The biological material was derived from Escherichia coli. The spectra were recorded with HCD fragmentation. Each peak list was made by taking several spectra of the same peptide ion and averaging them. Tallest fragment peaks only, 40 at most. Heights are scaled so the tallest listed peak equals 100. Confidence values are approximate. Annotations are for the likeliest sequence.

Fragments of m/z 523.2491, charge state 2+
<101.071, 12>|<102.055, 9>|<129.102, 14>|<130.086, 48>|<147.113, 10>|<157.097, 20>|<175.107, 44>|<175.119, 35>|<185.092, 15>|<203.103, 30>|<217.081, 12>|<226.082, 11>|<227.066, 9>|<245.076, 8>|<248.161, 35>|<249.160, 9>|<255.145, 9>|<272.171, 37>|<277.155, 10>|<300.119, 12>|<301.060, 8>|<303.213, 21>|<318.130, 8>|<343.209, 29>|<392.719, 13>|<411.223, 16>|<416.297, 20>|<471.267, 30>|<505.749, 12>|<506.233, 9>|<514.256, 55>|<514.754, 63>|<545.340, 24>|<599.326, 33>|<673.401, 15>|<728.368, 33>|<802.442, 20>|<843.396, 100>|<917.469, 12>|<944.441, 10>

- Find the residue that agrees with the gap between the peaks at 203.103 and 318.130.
  Difference 115.027, in line with aspartate (D) (residue mass 115.027).

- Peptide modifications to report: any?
  The answer is no.

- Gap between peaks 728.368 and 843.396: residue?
  That is a gap of 115.028, so it matches aspartate (D) (residue mass 115.027).

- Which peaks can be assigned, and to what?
  175.119 y1 +R | 272.171 y2 +P | 343.209 y3 +A | 471.267 y4 +Q | 599.326 y5 +Q | 728.368 y6 +E | 843.396 y7 +D | 944.441 y8 +T | 203.103 b2 +TT | 318.130 b3 +D | 255.145 y2-NH3 | 185.092 b2-H2O | 300.119 b3-H2O | 175.107 a2 | 217.081 int. TD | 227.066 int. DE-H2O | 245.076 int. DE | 101.071 imm. Q | 102.055 imm. E

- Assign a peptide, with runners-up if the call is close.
  - TTDEQQAPR: 99%

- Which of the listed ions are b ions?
  b2 and b3.

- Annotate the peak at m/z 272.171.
  m/z 272.171 is due to y2, that is, the last 2 residues (PR), charge 1+.